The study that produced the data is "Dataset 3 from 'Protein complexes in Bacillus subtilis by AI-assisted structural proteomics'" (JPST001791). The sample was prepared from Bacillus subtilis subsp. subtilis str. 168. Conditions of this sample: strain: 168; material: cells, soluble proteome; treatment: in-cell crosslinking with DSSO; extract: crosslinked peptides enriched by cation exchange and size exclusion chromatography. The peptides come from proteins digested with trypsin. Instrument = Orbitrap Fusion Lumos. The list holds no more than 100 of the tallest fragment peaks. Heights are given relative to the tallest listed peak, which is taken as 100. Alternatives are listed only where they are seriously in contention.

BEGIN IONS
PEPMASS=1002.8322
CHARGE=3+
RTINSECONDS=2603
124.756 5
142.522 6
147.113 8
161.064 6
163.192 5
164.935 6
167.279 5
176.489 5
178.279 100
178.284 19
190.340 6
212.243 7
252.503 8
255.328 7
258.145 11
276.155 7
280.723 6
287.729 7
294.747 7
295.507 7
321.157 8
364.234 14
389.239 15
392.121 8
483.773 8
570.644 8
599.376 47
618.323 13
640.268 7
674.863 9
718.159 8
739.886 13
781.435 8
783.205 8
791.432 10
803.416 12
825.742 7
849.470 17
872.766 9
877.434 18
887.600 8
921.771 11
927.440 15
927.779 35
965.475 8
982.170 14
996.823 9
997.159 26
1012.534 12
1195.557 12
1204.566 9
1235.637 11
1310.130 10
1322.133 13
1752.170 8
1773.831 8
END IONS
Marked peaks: y1 +K 147.113, y2 +E 276.155, y3 +L 389.239, y5 +PI 599.376, y7 +SY 849.470, y8 +Y 1012.534, y22++ 1322.133, y23+++ +H 927.440, b3 +LIH 364.234, b7 781.435, b11 1235.637, b11++ 618.323, b12++ +I 674.863, b14++ +EQ 803.416, b20++ 1204.566, y2-H2O 258.145, y14-H2O++ 877.434, b20-H2O++ 1195.557, precursor-H2O+++ 996.823, precursor-NH3+++ 997.159, y23+++ M+1 927.779
Possible identities: {"LIHSSSRPDELIEQM(ox)QNYSYPILEK": "probable"}
Mods: oxidation on M15
Formula: C132H208N34O44S
Precursor error: -1.9 ppm
Explained intensity: 47%
Bonds covered: 12 of 24
Protein match: LOG family protein YvdD (yvdD, O06986)
Taxon: Bacillus subtilis
Stretches of unproven order: S4-R7, P8-L11, E13-Q14, M15-N17, S19-Y20, P21-I22